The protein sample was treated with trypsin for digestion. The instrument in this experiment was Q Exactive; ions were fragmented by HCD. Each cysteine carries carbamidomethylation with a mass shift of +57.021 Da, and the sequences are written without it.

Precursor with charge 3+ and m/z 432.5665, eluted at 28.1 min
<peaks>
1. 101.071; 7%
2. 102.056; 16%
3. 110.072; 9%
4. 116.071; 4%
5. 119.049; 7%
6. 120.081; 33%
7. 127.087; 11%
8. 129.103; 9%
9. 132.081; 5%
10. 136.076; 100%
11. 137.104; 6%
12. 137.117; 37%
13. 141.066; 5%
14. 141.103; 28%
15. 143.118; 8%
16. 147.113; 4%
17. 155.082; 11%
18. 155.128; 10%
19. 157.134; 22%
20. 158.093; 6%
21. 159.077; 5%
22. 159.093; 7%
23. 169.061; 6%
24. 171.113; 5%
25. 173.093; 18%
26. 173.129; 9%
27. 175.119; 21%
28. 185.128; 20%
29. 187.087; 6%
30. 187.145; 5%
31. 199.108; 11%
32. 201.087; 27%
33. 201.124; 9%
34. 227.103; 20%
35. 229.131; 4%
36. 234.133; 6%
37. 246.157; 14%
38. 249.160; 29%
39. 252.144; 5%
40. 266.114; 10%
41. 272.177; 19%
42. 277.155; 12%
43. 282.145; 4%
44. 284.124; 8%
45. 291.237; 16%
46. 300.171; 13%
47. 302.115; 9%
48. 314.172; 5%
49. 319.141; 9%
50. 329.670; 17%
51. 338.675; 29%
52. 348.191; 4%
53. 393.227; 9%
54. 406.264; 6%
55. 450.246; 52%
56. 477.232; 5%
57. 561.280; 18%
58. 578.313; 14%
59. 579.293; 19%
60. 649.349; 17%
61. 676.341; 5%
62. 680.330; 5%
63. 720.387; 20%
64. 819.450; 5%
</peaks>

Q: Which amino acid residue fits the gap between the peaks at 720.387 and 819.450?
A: It works out to 99.063, which fits valine (V) (residue mass 99.068).

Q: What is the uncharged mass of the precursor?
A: Evaluating 3 × (m/z − 1.00728) gives 1294.678 Da.

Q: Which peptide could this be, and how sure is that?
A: YLAEVAAGDDK(+8)K(+8)
Confidence in the match: firm, 99%

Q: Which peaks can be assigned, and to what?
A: 136.076 -> immonium Y | 137.117 -> y1-H2O | 249.160 -> a2 | 720.387 -> y7 | 561.280 -> y5-NH3 | 649.349 -> y6 | 291.237 -> y2 | 102.056 -> immonium E | 578.313 -> y5 | 277.155 -> b2 | 155.128 -> y1 | 406.264 -> y3 | 252.144 -> y4-H2O++ | 314.172 -> internal LAE | 819.450 -> y8 | 477.232 -> b4 | 348.191 -> b3

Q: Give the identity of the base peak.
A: Ion immonium Y is the peak at m/z 136.076: the immonium ion of tyrosine.

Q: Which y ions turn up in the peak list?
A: y1, y2, y3, y5, y6, y7 and y8.

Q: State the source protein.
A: 14-3-3 protein zeta/delta (YWHAZ, P63104, Homo sapiens), residues 128 to 139.

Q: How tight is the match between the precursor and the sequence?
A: With a calculated m/z of 432.5653, the error comes to +2.8 ppm.